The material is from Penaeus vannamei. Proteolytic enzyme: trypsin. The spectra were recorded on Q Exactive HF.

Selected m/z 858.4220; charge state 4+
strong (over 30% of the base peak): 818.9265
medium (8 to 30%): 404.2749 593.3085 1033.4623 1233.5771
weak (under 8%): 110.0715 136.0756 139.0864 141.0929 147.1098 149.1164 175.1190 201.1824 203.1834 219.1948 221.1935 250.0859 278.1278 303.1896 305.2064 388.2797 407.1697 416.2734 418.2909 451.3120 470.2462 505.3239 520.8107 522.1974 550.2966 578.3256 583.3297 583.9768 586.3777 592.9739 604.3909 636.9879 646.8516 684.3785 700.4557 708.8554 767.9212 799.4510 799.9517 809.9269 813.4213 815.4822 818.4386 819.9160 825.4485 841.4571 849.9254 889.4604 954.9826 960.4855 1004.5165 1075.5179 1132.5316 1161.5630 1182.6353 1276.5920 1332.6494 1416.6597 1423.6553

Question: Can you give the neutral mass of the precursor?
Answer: With 1.00728 as the proton mass, (m/z − 1.00728) × 4 = 3429.659 Da.

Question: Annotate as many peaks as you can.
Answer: 110.0715 immonium H, 175.1190 y1, 470.2462 y4, 520.8107 b4++, 550.2966 b9+++, 578.3256 b5++, 583.3297 y5, 593.3085 b10+++, 636.9879 b11+++, 646.8516 b6++, 684.3785 y6, 767.9212 b8++, 813.4213 y7, 889.4604 b10++, 954.9826 b11++, 960.4855 y8, 1004.5165 b12++, 1161.5630 y10, 1276.5920 y11, 1423.6553 y12

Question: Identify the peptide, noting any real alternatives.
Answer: (itraq8)-K(itraq8)STDDHLENEMVFDSNFETLSHAR
Posterior probability: 0.99

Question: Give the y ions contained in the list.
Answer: y1, y4, y5, y6, y7, y8, y10, y11 and y12.